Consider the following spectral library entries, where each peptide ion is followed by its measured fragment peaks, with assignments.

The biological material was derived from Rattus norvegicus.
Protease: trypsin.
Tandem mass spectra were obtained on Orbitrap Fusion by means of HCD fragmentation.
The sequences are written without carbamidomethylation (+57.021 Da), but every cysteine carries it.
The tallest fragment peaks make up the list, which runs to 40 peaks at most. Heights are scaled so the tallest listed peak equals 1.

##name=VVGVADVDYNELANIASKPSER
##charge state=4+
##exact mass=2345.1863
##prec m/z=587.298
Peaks
120.081; 0.38
129.102; 0.51 int VG-CO
130.087; 0.16
136.076; 1.00 immonium Y
147.113; 0.18
157.097; 0.18 int VG
171.149; 0.54 a2
175.120; 0.26 y1
196.146; 0.27
199.145; 0.25 b2
224.141; 0.17
256.167; 0.15 b3
312.163; 0.22
317.222; 0.24
387.713; 0.16 y7^2+
430.298; 0.34
488.255; 0.34 y4
501.278; 0.17 y9^2+
536.792; 0.53 y10^2+
541.303; 0.26 b6
593.333; 0.48 y11^2+
593.843; 0.23
601.373; 0.16
646.301; 0.29
657.861; 0.27 y12^2+
658.364; 0.30 y12^2+ iso1
702.423; 0.33
703.375; 0.34 y6
706.367; 0.17 y13-NH3^2+
714.884; 0.35 y13^2+
755.408; 0.20 b8
760.338; 0.15
760.853; 0.15
774.415; 0.60 y7
798.376; 0.14
837.474; 0.17
853.937; 0.30 y15^2+
887.502; 0.20 y8
951.522; 0.28
1072.598; 0.15 y10
Estimated probability: 0.90

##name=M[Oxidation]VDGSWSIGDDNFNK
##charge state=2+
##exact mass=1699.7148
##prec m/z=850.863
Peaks
127.087; 0.12
129.102; 0.11 y1-H2O
155.081; 0.08
155.118; 0.19
171.077; 0.11
219.116; 1.00 a2
242.114; 0.09
247.110; 0.30 b2
261.156; 0.15 y2
355.162; 0.11 b4-CH4SO
362.136; 0.26 b3
408.225; 0.09 y3
419.162; 0.10 b4
442.245; 0.10
454.226; 0.08
488.182; 0.17 b5-H2O
506.190; 0.14 b5
511.251; 0.10
522.269; 0.22 y4
613.277; 0.15
628.294; 0.10
637.294; 0.19 y5
664.274; 0.08
674.263; 0.11 b6-H2O
752.321; 0.14 y6
764.394; 0.15
765.373; 0.10
782.344; 0.08
809.340; 0.88 y7
818.865; 0.12 precursor-CH4SO^2+
922.422; 0.43 y8
1009.456; 0.83 y9
1089.447; 0.23
1195.538; 0.47 y10
1217.501; 0.10
1282.567; 0.17 y11
1310.581; 0.10
1339.595; 0.28 y12
1340.581; 0.16
1454.617; 0.59 y13
Estimated probability: 0.99